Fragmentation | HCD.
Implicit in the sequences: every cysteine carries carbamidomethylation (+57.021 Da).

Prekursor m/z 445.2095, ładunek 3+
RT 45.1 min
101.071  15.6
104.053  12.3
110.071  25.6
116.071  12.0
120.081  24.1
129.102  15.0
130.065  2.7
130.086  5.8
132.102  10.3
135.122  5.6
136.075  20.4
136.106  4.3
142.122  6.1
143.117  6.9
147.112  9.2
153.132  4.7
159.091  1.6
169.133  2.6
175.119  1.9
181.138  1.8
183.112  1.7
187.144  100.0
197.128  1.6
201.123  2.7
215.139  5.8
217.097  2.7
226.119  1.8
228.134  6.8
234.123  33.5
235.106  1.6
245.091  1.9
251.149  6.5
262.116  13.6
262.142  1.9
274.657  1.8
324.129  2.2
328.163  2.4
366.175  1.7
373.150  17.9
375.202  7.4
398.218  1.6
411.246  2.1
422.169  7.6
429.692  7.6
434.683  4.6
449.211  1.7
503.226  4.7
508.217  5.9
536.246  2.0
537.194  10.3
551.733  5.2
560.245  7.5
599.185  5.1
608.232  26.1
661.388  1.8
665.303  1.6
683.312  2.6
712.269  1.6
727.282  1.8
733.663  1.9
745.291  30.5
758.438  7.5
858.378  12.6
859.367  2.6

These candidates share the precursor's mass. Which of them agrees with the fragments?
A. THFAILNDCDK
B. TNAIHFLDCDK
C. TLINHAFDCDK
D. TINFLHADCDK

D = TINFLHADCDK.

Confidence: firm
Explained peaks: y1 (147.112) | y2 (262.142) | y3 (422.169) | y4 (537.194) | y5 (608.232) | y6 (745.291) | y6++ (373.150) | y7 (858.378) | y7++ (429.692) | y8++ (503.226) | y9++ (560.245) | b2 (215.139) | y1-H2O (129.102) | y1-NH3 (130.086) | y6-H2O (727.282) | y9-NH3++ (551.733) | b2-H2O (197.128) | a2 (187.144) | IN internal (228.134) | NF-CO internal (234.123) | LH internal (251.149) | NF internal (262.116) | HAD internal (324.129) | INF internal (375.202) | FLH internal (398.218) | imm(H) (110.071) | imm(F) (120.081)